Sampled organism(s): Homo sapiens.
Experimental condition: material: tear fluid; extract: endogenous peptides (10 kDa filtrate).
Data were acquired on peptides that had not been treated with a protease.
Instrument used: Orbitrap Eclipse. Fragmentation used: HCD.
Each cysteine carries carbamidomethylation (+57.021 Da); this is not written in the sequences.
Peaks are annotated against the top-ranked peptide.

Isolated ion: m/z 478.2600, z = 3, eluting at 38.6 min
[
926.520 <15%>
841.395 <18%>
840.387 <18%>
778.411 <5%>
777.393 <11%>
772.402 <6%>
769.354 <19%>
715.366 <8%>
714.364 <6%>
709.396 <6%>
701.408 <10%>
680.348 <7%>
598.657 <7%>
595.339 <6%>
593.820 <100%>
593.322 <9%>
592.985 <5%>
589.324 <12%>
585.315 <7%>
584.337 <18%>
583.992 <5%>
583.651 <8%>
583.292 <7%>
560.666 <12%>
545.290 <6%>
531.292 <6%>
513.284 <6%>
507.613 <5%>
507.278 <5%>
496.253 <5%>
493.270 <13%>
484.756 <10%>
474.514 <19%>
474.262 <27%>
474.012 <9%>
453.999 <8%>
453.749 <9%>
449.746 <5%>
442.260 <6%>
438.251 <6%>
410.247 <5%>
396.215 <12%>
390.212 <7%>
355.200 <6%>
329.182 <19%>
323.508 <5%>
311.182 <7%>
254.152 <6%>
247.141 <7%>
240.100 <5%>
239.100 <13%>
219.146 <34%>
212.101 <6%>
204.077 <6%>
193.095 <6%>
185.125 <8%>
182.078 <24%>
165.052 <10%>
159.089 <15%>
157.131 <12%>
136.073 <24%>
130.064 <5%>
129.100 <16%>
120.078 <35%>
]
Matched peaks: 496.253 = y4 | 583.292 = y5 +S | 680.348 = y6 +P | 777.393 = y7 +P | 545.290 = y10++ +GRV | 593.820 = y11++ +P | 396.215 = y11+++ | 247.141 = b2 +FV | 585.315 = y11-NH3++ | 219.146 = a2 | 254.152 = int. VPG | 311.182 = int. PGR | 120.078 = Imm-F
Peptide matches:
* FVPGRVPPSSFSR, near certain, 99%
PTMs: none; Intensity explained: 32%; Bonds covered: 6 of 12; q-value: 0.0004; Source protein: Opiorphin prepropeptide (OPRPN, Q99935); Location: 65-77; Species: Homo sapiens; Observed mass: 1431.758 Da; Residues whose order the peaks leave open: F1-V2, G4-V6, S10-R13